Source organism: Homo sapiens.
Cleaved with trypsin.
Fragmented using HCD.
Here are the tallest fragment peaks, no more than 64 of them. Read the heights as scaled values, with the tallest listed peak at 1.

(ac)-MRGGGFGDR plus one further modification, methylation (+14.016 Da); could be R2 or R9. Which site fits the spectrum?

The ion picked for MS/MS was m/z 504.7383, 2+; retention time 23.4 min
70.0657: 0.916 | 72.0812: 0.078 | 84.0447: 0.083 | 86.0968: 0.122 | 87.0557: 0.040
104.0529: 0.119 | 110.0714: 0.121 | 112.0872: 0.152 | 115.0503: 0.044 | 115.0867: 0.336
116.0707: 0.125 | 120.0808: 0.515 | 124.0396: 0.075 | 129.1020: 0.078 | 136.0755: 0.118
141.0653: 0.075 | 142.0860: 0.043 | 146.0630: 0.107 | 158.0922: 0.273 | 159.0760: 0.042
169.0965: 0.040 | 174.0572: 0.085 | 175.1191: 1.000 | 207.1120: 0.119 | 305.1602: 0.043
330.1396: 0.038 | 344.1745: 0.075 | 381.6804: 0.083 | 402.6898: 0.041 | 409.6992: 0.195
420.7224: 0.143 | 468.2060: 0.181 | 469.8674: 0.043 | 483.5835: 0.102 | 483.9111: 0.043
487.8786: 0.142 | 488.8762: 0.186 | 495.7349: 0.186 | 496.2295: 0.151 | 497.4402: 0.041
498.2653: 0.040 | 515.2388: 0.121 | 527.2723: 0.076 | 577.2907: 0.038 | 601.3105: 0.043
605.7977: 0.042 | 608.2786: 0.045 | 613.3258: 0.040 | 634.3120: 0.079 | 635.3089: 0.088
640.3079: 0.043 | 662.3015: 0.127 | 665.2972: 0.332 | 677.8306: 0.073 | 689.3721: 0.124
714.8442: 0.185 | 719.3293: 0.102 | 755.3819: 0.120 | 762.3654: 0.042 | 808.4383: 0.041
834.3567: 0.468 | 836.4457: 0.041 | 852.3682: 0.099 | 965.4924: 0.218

(ac)-MR(me)GGGFGDR, with R2 as the site. Modification at R2 explains y1 at 175.1191, y7 at 665.2972 and b8 at 834.3567; modification at R9 does not.

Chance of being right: 0.99
Fragment assignments:
87.0557: GG-CO internal
104.0529: Imm-M
112.0872: Imm-R-NH3
115.0503: GG internal
120.0808: Imm-F
146.0630: a1
158.0922: y1-NH3
174.0572: b1
175.1191: y1
330.1396: y3-NH3
344.1745: b2
409.6992: y8-NH3++
495.7349: p-H2O++
496.2295: p-NH3++
515.2388: b5
608.2786: y6
634.3120: a6
662.3015: b6
665.2972: y7
719.3293: b7
834.3567: b8